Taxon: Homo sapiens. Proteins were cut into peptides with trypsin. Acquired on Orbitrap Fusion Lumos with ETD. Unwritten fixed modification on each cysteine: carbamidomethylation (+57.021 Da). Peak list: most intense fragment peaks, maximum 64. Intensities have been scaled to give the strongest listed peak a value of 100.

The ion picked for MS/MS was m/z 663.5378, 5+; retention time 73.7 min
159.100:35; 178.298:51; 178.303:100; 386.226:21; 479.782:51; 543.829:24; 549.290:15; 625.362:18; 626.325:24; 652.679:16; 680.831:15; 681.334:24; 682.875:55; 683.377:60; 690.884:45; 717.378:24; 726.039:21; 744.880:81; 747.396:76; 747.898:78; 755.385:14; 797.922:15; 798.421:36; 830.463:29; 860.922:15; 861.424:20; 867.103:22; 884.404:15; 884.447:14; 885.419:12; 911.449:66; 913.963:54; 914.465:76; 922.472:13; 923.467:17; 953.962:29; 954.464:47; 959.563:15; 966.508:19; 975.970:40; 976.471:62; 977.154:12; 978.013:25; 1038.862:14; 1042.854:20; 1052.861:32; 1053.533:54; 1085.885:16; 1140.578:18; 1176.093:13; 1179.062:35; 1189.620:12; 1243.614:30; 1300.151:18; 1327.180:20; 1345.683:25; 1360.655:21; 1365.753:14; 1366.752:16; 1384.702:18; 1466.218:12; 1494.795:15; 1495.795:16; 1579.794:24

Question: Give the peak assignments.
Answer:
159.10  z1 +R
386.23  z3 +NI
549.29  z4 +Y
717.38  z6 +AP
830.46  z7 +L
479.78  z8++ +K
543.83  z9++ +K
625.36  z10++ +Y
682.88  z11++ +D
747.40  z12++ +E
797.92  z13++ +T
913.96  z15++ +MT
978.01  z16++ +K
626.33  c7
966.51  c10 +RPS
1053.53  c11 +S
1140.58  c12 +S
1360.66  c14 +GY
680.83  c14++
744.88  c15++ +K
860.92  c17++ +MT
911.45  c18++ +T
975.97  c19++ +E
1179.06  c22++ +DYK
977.15  c27+++
1052.86  c29+++ +NI
959.56  z8+H
1365.75  z11+H
1494.80  z12+H
681.33  c14++ isotope
683.38  z11++ isotope
747.90  z12++ isotope
861.42  c17++ isotope
914.47  z15++ isotope
976.47  c19++ isotope
1366.75  z11+H isotope
1495.80  z12+H isotope

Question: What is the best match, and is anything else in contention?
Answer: TANAGPPRPSSSGYKMTTEDYKKLAPYNIR
Assignment confidence: 99%
Also possible: none in contention

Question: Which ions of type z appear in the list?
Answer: z1, z3, z4, z6, z7, z8, z9, z10, z11, z12, z13, z15 and z16.

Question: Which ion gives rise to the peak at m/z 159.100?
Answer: What appears at m/z 159.100 is z1, namely the last residue (R), charge 1+.

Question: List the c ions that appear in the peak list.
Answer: c7, c10, c11, c12, c14, c15, c17, c18, c19, c22, c27 and c29.

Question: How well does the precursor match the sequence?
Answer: The theoretical m/z is 663.5385, which gives an error of -1.1 ppm.